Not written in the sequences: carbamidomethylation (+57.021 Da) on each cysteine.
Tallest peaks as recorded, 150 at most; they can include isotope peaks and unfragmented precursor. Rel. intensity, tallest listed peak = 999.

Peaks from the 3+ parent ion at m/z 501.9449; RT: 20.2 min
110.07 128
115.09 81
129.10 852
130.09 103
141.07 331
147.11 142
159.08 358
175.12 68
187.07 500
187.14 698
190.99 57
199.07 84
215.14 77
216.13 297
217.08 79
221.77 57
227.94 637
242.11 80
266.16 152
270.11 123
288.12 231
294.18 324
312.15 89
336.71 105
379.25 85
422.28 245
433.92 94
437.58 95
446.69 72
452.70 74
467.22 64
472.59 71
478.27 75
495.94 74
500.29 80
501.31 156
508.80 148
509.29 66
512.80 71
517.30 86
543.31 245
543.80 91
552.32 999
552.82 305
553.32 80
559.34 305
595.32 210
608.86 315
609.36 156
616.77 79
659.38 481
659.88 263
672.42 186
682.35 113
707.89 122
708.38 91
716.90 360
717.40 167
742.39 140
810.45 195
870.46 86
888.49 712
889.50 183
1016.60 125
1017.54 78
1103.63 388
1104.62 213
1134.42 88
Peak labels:
ion	m/z
y1 +K	147.11
y2 +F	294.18
y3 +K	422.28
y4 +H	559.34
y5 +L	672.42
y5^2	336.71
y7 +SE	888.49
y8 +K	1016.60
y8^2	508.80
y9 +S	1103.63
y9^2	552.32
y10^2 +I	608.86
y11^2 +T	659.38
y12^2 +D	716.90
y12^3	478.27
b2 +AD	187.07
b3 +T	288.12
y1-H2O	129.10
y1-NH3	130.09
y8-NH3^2	500.29
y9-H2O^2	543.31
y9-NH3^2	543.80
y12-H2O^2	707.89
y12-NH3^2	708.38
b3-H2O	270.11
a2	159.08
parent-H2O^3	495.94
int(TI-CO)	187.14
int(DT-H2O)	199.07
int(TI)	215.14
int(SK)	216.13
int(DT)	217.08
int(HK)	266.16
int(SELH)	467.22
imm H	110.07
y9^2+i	552.82
y9^2+2i	553.32
y10^2+i	609.36
y11^2+i	659.88
y12^2+i	717.40
y7+i	889.50
Best hit: ADTISKSELHKFK
Chance of being right: 0.99
Mods: none
Monoisotopic mass: 1502.8093 Da
Intensity explained: 75%
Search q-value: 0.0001
Order not shown by the fragments: S7-E8

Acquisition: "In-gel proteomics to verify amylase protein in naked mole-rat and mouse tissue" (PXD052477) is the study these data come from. The study's record names Mus musculus and Heterocephalus glaber. Experimental condition: extract: in-gel tryptic digest. The protease used was trypsin. Peptides were fragmented with HCD and the spectra were recorded on Orbitrap Exploris 480.